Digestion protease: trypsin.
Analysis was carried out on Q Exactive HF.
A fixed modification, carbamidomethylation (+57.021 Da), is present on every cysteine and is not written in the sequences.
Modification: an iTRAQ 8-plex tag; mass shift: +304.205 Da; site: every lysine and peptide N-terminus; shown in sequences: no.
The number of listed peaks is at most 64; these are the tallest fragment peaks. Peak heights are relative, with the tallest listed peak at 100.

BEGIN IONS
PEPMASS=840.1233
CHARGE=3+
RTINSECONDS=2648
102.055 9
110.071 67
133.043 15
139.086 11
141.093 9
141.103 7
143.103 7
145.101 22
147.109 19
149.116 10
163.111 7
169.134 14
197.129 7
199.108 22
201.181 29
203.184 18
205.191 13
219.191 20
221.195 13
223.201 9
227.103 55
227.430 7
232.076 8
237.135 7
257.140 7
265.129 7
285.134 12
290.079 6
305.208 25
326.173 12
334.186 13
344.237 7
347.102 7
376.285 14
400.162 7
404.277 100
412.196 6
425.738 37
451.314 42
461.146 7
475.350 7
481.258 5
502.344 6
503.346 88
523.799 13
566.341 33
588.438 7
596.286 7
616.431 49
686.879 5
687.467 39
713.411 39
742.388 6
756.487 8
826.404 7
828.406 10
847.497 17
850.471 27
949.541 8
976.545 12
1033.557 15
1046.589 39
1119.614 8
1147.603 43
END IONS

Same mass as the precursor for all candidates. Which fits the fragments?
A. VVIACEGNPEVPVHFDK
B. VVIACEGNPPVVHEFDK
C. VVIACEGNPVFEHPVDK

A, peptide VVIACEGNPEVPVHFDK. How many b and y ions match? 16 for A, 11 for B and 10 for C.

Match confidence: 99%
Fragment ions:
451.314  y1
566.341  y2
713.411  y3
850.471  y4
425.738  y4^2
949.541  y5
1046.589  y6
523.799  y6^2
404.277  b1
503.346  b2
616.431  b3
687.467  b4
847.497  b5
976.545  b6
1033.557  b7
1147.603  b8
376.285  a1
475.350  a2
588.438  a3
1119.614  a8
169.134  internal-VP-CO
197.129  internal-VP
199.108  internal-PE-CO
227.103  internal-PE
237.135  internal-VH
257.140  internal-HF-CO
285.134  internal-HF
290.079  internal-CE
334.186  internal-PVH
347.102  internal-CEG
400.162  internal-HFD
461.146  internal-CEGN
102.055  immonium E
110.071  immonium H
133.043  immonium C(cam)